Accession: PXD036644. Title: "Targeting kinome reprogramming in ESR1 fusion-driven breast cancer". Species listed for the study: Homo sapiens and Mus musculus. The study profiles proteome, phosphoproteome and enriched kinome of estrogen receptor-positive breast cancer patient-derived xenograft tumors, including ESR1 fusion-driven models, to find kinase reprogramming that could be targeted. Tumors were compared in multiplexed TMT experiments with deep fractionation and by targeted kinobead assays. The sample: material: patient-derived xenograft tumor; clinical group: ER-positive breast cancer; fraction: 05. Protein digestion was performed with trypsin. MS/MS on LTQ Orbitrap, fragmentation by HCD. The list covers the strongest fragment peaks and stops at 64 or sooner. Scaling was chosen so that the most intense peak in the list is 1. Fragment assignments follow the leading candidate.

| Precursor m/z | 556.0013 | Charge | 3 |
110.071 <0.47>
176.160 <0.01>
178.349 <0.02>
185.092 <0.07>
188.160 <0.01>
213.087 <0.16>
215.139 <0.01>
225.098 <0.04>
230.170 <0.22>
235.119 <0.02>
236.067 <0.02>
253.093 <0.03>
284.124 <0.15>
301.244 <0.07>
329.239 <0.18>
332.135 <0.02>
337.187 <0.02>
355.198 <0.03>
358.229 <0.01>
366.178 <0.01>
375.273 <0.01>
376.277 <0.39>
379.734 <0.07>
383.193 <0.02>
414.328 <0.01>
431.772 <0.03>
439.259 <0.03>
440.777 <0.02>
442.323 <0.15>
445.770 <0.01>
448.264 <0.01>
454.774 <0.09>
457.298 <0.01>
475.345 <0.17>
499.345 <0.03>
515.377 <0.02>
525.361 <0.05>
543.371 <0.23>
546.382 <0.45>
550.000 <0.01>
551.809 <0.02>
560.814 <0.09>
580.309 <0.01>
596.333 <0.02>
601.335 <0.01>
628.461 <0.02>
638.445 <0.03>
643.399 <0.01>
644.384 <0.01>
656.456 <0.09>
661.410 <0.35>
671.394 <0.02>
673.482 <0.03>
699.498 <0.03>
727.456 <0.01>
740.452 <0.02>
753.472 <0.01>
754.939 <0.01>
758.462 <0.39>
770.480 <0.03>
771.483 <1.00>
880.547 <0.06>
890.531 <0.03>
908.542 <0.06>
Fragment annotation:
110.071 imm H
185.092 int(PD-CO)
213.087 int(PD)
215.139 int(LT)
225.098 int(DH-CO)
230.170 whole tag
235.119 int(HP)
253.093 int(DH)
284.124 int(PDA)
301.244 a1
329.239 b1
366.178 int(LDH)
376.277 y1
379.734 y5 2+
383.193 int(PDAV)
414.328 a2
439.259 y6-H2O 2+
442.323 b2
445.770 b6-H2O 2+
448.264 y6 2+
454.774 b6 2+
475.345 y2
515.377 a3
525.361 b3-H2O
543.371 b3
546.382 y3
550.000 prec-H2O 3+
551.809 b8-H2O 2+
560.814 b8 2+
596.333 b9 2+
628.461 a4
638.445 b4-H2O
643.399 y4-H2O
644.384 y4-NH3
656.456 b4
661.410 y4
740.452 y5-H2O
753.472 b5-H2O
758.462 y5
771.483 b5
880.547 a6
890.531 b6-H2O
908.542 b6
Top candidate: (+229.16)-VLTLDHPDAVK(+229.16)
Match probability: 0.99
Other contenders: none close
Mods: a TMT 6/10/11-plex tag on the N-terminus and a TMT 6/10/11-plex tag on K11 | Error: -2.8 ppm | Matched intensity: 93% | Cleavages seen: 10 of 10 | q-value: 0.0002 | Measured neutral mass: 1664.982 Da